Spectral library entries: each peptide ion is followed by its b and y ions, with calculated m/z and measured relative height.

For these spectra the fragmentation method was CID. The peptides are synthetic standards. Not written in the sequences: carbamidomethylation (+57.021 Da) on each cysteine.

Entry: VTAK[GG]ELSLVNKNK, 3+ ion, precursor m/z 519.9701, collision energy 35
201.1234 12 b2
261.1557 3 y2
301.6847 3 y5²⁺
358.2267 4 y6²⁺
389.2507 3 y3
401.7427 5 y7²⁺
458.2847 12 y8²⁺
478.7742 2 b8²⁺
503.2936 13 y4
514.2984 50 b4
585.3299 3 b10²⁺
602.3621 16 y5
643.3409 19 b5
649.3774 2 b11²⁺
679.3936 100 y11²⁺
706.3988 6 b12²⁺
715.4461 12 y6
729.9174 59 y12²⁺
756.4250 4 b6
802.4781 4 y7
843.4570 3 b7
956.5411 2 b8

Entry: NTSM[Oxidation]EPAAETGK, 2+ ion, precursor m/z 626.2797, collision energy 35
204.1343 3 y2
216.0979 14 b2
303.1299 3 b3
305.1819 24 y3
434.2245 24 y4
450.1653 3 b4
475.2184 7 y9²⁺
505.2617 21 y5
518.7344 48 y10²⁺
569.2582 34 y11²⁺
576.2988 14 y6
579.2079 41 b5
673.3515 100 y7
747.2978 10 b7
802.3941 48 y8
818.3349 14 b8
947.3775 17 b9
949.4295 41 y9
1036.4615 72 y10
1048.4252 10 b10
1105.4467 7 b11

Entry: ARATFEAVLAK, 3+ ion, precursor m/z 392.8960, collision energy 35
215.6548 15 y4²⁺
218.1499 9 y2
228.1455 5 b2
251.1734 15 y5²⁺
274.1530 9 b5²⁺
315.6947 11 y6²⁺
331.2340 29 y3
338.6743 56 b6²⁺
374.1928 47 b7²⁺
400.2303 7 b4
423.7271 25 b8²⁺
430.3024 27 y4
480.2691 100 b9²⁺
501.3395 53 y5
515.7877 4 b10²⁺
547.2987 15 b5
630.3821 15 y6
676.3413 7 b6
747.3784 5 b7

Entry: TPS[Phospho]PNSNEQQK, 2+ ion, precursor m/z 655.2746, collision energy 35
199.1077 4 b2
275.1714 1 y2
366.1061 3 b3
403.2299 7 y3
463.1588 6 b4
472.7253 5 y8²⁺
532.2725 8 y4
556.2244 10 y9²⁺
577.2018 40 b5
604.7508 20 y10²⁺
646.3155 100 y5
733.3475 41 y6
778.2767 4 b7
847.3904 1 y7
907.3193 10 b8
944.4432 53 y8
1035.3779 2 b9
1111.4415 7 y9
1163.4365 6 b10

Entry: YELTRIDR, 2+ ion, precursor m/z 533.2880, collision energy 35
175.1190 39 y1
280.1692 2 y4²⁺
290.1459 4 y2
293.1132 23 b2
330.6930 4 y5²⁺
387.2350 83 y6²⁺
388.7187 11 b6²⁺
403.2299 16 y3
406.1973 4 b3
446.2322 1 b7²⁺
451.7563 5 y7²⁺
507.2449 4 b4
559.3311 2 y4
660.3787 3 y5
663.3461 7 b5
773.4628 2 y6
776.4301 4 b6
891.4570 100 b7

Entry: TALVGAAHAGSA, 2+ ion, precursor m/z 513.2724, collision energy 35
173.0921 10 b2
177.0870 2 y2
234.1084 1 y3
286.1761 34 b3
305.1456 3 y4
370.6879 1 y9²⁺
385.2445 42 b4
396.7218 2 b9²⁺
425.2325 3 b10²⁺
427.2299 33 y10²⁺
442.2045 16 y5
462.7485 3 y11²⁺
468.7485 21 b11²⁺
584.3402 17 b7
641.3002 100 y8
721.3992 8 b8
740.3686 39 y9
792.4363 2 b9
849.4577 5 b10
853.4526 20 y10

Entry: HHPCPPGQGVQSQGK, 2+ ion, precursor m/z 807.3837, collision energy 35
275.1251 25 b2
419.2249 3 y4
532.2085 13 b4
541.7831 3 y11²⁺
547.2834 2 y5
641.7909 2 b12²⁺
703.3734 1 y7
705.8202 8 b13²⁺
734.3309 4 b14²⁺
738.8542 28 y14²⁺
911.3941 3 b8
1067.4840 2 b10
1082.5588 27 y11
1195.5425 4 b11
1242.5896 5 y12
1282.5746 2 b12
1339.6423 100 y13